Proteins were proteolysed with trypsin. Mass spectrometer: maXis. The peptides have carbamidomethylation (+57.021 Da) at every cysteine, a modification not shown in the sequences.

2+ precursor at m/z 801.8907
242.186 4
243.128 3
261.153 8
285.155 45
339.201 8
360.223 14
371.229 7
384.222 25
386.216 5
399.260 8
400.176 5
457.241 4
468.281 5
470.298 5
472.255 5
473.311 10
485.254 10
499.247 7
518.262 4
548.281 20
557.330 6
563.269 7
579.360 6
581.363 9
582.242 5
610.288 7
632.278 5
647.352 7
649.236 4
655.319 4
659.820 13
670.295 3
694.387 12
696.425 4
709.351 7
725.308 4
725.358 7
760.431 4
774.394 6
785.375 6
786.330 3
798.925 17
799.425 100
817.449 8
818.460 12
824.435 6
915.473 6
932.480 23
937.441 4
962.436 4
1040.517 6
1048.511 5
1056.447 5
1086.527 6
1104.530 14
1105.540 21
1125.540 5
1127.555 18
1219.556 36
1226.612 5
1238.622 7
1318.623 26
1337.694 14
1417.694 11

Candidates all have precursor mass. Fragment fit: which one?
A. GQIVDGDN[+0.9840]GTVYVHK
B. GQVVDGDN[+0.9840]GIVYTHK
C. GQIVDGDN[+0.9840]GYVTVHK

B
Matched b and y fragment ions: 2 for A, 16 for B and 2 for C.

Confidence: confident, 99%
Labelled peaks: 548.281 (y4); 647.352 (y5); 760.431 (y6); 817.449 (y7); 932.480 (y8); 1104.530 (y10); 1219.556 (y11); 610.288 (y11 2+); 1318.623 (y12); 659.820 (y12 2+); 1417.694 (y13); 709.351 (y13 2+); 285.155 (b3); 384.222 (b4); 499.247 (b5); 786.330 (b8); 1086.527 (y10-H2O)